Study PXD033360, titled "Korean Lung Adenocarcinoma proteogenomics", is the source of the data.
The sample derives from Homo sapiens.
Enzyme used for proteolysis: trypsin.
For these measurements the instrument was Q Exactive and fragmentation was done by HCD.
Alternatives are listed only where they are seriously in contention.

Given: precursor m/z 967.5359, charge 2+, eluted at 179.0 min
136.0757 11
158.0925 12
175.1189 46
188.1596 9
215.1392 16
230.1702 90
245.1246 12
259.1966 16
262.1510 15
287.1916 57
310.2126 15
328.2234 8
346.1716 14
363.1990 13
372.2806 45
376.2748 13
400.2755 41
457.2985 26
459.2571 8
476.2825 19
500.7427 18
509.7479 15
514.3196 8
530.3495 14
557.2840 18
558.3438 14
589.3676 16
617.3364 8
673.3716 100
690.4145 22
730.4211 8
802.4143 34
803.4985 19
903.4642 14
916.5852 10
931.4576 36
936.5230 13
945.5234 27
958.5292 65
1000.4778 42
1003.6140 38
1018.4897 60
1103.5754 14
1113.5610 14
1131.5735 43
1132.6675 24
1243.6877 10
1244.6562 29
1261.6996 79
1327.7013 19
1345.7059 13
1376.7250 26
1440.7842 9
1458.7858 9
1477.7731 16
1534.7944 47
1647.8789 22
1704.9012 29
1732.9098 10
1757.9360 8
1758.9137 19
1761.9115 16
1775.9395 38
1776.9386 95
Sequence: (+229.16)-GLGTDEESILTLLTSR [99%]
PTMs: a TMT 6/10/11-plex tag on the N-terminus
Formula: C80[13C]4H145N20[15N]O30
Intensity explained: 78%
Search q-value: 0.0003
Source protein: Annexin A5 (ANXA5, P08758)
Position in protein: 30-45
Organism: Homo sapiens
Order not fixed by the main ion series: none
Marked peaks:
y1-NH3: 158.0925
y1: 175.1189
int(LT): 215.1392
tag ion: 230.1702
y2-NH3: 245.1246
a1: 259.1966
y2: 262.1510
b1: 287.1916
int(ILT-H2O): 310.2126
int(ILT): 328.2234
y3-NH3: 346.1716
y3: 363.1990
a2: 372.2806
b2: 400.2755
b3: 457.2985
y4-NH3: 459.2571
y4: 476.2825
a4: 530.3495
b4: 558.3438
y5: 589.3676
b5: 673.3716
y6: 690.4145
b6: 802.4143
y7: 803.4985
a7: 903.4642
y8: 916.5852
b7: 931.4576
parent-H2O++: 958.5292
b8-H2O: 1000.4778
y9: 1003.6140
b8: 1018.4897
a9: 1103.5754
b9-H2O: 1113.5610
b9: 1131.5735
y10: 1132.6675
y11-H2O: 1243.6877
b10: 1244.6562
y11: 1261.6996
b11-H2O: 1327.7013
b11: 1345.7059
y12: 1376.7250
b12-H2O: 1440.7842
b12: 1458.7858
y13: 1477.7731
y14: 1534.7944
y15: 1647.8789